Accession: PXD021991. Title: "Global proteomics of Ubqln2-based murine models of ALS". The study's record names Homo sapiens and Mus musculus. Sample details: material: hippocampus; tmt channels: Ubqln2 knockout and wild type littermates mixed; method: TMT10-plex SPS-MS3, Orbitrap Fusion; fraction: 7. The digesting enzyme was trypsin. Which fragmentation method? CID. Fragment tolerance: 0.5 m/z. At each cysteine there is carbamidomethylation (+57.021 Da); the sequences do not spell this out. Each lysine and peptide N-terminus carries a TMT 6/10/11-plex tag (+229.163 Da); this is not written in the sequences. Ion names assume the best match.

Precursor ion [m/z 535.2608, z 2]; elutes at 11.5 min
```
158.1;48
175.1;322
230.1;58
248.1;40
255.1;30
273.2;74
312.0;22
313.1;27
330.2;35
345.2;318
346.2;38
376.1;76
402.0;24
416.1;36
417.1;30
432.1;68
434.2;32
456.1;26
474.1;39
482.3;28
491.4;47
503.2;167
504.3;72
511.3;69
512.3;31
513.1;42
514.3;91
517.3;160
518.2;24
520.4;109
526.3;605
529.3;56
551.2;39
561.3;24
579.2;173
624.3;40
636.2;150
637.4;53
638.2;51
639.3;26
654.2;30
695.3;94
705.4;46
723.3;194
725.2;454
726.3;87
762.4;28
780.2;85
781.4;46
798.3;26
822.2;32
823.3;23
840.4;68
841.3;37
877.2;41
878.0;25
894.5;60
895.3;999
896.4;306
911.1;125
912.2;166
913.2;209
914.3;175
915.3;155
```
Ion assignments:
y(1)+: 175.1
y(4)+: 434.2
y(7)+: 725.2
b(1)+: 345.2
b(2)+: 432.1
b(3)+: 579.2
b(4)+: 636.2
b(5)+: 723.3
b(6)+: 780.2
b(7)+: 895.3
y(1)-NH3+: 158.1
y(4)-H2O+: 416.1
y(5)-NH3+: 474.1
b(6)-H2O+: 762.4
a(3)+: 551.2
a(5)+: 695.3
prec-H2O++: 526.3
b(4)+ isotope: 637.4
y(7)+ isotope: 726.3
b(6)+ isotope: 781.4
b(7)+ isotope: 896.4
Proposed peptides:
1. DSFGSGDR, probability 0.99
PTMs: only the fixed ones
Molecular formula: C41[13C]4H69N12[15N]O17
Mass error: +2.9 ppm
Intensity explained: 60%
Precursor neutral mass: 1068.507 Da
Residues the ladder does not order: none